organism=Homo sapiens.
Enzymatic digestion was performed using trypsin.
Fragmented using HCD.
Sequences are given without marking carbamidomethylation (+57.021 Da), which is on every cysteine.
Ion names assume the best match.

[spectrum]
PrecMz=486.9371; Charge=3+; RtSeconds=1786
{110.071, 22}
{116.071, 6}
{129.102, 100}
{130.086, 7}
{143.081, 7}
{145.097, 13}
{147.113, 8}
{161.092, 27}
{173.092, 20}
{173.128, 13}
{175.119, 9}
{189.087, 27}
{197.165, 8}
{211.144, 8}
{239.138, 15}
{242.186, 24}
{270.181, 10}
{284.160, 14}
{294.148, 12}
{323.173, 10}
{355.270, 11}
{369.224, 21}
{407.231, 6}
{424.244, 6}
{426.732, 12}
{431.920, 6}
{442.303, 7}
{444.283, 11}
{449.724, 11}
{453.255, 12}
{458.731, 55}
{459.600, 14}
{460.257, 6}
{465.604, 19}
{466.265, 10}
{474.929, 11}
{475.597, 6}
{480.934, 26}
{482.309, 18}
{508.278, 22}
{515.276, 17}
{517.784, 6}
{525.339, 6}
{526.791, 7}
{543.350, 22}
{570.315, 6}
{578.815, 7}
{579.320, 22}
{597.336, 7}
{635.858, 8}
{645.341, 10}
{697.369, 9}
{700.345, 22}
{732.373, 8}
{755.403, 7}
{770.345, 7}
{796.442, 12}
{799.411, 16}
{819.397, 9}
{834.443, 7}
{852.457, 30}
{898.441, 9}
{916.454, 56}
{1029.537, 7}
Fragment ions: 147.113: y1 +K; 294.148: y2 +M[+15.9949]; 407.231: y3 +L; 508.278: y4 +T; 645.341: y5 +H; 323.173: y5^2; 732.373: y6 +S; 819.397: y7 +S; 916.454: y8 +P; 458.731: y8^2; 1029.537: y9 +I; 515.276: y9^2; 579.320: y10^2 +K; 635.858: y11^2 +I; 424.244: y11^3; 453.255: y12^3 +S; 189.087: b2 +TS; 543.350: b5 +IKI; 526.791: b10^2; 129.102: y1-18; 130.086: y1-17; 444.283: y4-64; 755.403: y7-64; 852.457: y8-64; 898.441: y8-18; 426.732: y8-64^2; 449.724: y8-18^2; 570.315: y10-18^2; 284.160: b3-18; 525.339: b5-18; 517.784: b10-18^2; 161.092: a2; 465.604: precursor-64^3; 480.934: precursor-18^3; 211.144: IP internal; 242.186: IK internal; 355.270: IKI internal; 442.303: SIKI internal; 110.071: H immonium
Best hit: TSIKIPSSHTLM[+15.9949]K
How sure: high
Calculated monoisotopic mass: 1457.7912 Da; Matched intensity: 71%; Cleavages seen: 12 of 12; Residues whose order the peaks leave open: none